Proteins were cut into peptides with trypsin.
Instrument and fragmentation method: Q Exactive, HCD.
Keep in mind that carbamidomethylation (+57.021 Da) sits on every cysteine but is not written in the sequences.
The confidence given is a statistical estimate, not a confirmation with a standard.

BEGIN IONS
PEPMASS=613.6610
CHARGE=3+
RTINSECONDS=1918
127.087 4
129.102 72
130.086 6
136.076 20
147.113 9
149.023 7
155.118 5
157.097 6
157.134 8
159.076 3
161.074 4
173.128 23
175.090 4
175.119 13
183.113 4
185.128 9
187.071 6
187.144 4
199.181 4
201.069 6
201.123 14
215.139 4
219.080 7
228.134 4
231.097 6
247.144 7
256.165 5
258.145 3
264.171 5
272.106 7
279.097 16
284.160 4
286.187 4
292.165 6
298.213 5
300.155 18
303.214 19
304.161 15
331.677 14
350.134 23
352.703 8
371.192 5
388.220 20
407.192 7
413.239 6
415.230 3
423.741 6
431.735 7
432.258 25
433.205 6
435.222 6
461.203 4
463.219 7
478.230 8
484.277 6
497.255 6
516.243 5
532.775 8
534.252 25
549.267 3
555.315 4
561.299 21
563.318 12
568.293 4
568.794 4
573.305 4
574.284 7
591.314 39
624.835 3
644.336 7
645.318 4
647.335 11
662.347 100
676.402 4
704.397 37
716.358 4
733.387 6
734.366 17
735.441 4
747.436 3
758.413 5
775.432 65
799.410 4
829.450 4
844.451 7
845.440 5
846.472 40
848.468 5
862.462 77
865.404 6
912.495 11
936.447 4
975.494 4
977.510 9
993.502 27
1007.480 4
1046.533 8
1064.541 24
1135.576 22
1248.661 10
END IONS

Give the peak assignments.
y1+ (147.113); y2+ (303.214); y3+ (432.258); y4+ (561.299); y5+ (662.347); y5++ (331.677); y7+ (862.462); y7++ (431.735); y8+ (993.502); y8++ (497.255); y10+ (1135.576); y10++ (568.293); y11+ (1248.661); y11++ (624.835); b2+ (292.165); b3+ (407.192); b4+ (478.230); b5+ (591.314); b6+ (704.397); b6++ (352.703); b7+ (775.432); b7++ (388.220); b8+ (846.472); b8++ (423.741); b9+ (977.510); b10+ (1064.541); b10++ (532.775); y1-H2O+ (129.102); y1-NH3+ (130.086); y2-NH3+ (286.187); y3-NH3+ (415.230); y5-H2O+ (644.336); y5-NH3+ (645.318); y7-H2O+ (844.451); y7-NH3+ (845.440); y8-H2O+ (975.494); b4-NH3+ (461.203); b5-H2O+ (573.305); b5-NH3+ (574.284); b7-NH3+ (758.413); b8-NH3+ (829.450); b10-H2O+ (1046.533); a2+ (264.171); a5+ (563.318); a6+ (676.402); a7+ (747.436); AI-CO internal (157.134); DA-CO internal (159.076); SI-CO internal (173.128); SI-H2O internal (183.113); AI internal (185.128); DA internal (187.071); IT-CO internal (187.144); MS-H2O internal (201.069); SI internal (201.123); IT internal (215.139); MS internal (219.080); TE internal (231.097); IAA internal (256.165); YD internal (279.097); AII internal (298.213); DAI internal (300.155); YDA internal (350.134); DAII internal (413.239); YDAI internal (463.219); TEER internal (516.243); Y immonium (136.076); y10++ isotope (568.794)

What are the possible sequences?
1) KYDAIIAAMSITEERK (almost certain)

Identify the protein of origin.
Arginine/ornithine periplasmic binding protein-dependent transporter (aotJ, B6EH61), residues 84 to 99.

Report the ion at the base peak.
That peak, m/z 662.347, is y5+: the last 5 residues (TEERK), charge 1+.

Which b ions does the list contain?
b2, b3, b4, b5, b6, b7, b8, b9 and b10.

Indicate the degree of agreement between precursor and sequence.
The mass error is +0.2 ppm, as the calculated m/z is 613.6609.